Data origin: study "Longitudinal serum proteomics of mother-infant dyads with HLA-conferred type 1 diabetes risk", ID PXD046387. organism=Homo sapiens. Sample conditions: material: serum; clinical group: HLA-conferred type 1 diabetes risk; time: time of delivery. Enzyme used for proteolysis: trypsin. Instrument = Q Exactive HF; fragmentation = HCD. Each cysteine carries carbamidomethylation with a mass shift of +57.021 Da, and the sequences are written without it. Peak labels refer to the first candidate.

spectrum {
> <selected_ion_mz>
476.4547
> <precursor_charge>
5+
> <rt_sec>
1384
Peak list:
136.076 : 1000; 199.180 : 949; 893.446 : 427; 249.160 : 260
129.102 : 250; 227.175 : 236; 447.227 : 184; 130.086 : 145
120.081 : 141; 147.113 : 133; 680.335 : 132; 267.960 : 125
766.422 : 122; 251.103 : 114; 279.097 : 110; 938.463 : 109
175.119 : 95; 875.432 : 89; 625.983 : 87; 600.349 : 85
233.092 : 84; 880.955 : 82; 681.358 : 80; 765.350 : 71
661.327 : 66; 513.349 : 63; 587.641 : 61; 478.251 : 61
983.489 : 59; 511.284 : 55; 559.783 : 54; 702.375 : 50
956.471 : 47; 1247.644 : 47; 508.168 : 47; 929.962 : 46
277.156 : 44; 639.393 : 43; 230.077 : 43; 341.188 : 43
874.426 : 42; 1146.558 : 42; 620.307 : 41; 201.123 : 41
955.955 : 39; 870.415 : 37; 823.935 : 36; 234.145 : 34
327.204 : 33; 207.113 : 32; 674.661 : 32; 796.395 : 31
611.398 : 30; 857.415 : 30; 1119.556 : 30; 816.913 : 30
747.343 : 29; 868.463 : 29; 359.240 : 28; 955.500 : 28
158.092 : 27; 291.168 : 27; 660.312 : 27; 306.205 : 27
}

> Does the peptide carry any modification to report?
Yes. To report: deamidation on N7.

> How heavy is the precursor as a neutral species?
From (m/z − 1.00728) × 5 we get 2377.237 Da.

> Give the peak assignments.
immonium F (120.081), y1-H2O (129.102), y1-NH3 (130.086), immonium Y (136.076), y1 (147.113), a2 (199.180), b2 (227.175), int. DN (230.077), y2 (234.145), int. IY-CO (249.160), int. YD-CO (251.103), int. IY (277.156), int. YD (279.097), y3 (291.168), y6²⁺ (341.188), y8²⁺ (447.227), int. YDNN[Deamidated] (508.168), y14³⁺ (511.284), y16³⁺ (587.641), y17³⁺ (625.983), int. PDRFSG (660.312), y18³⁺ (680.335), y13²⁺ (702.375), y14²⁺ (766.422), y7 (796.395), y15²⁺ (823.935), y8-H2O (875.432), y16²⁺ (880.955), y8 (893.446), y17-NH3²⁺ (929.962), y17²⁺ (938.463), y12 (1247.644)

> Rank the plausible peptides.
LLIYDNN[Deamidated]KRPSGIPDRFSGSK
P(correct): 90%
Other contenders: LLIYDN[Deamidated]NKRPSGIPDRFSGSK (5%)

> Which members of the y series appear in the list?
y1, y2, y3, y6, y7, y8, y12, y13, y14, y15, y16, y17 and y18.

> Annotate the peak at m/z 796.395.
m/z 796.395, ion y7, the last 7 residues (DRFSGSK), charge 1+.

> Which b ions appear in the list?
b2.

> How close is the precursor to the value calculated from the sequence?
The mass error is -0.8 ppm, as the calculated m/z is 476.4551.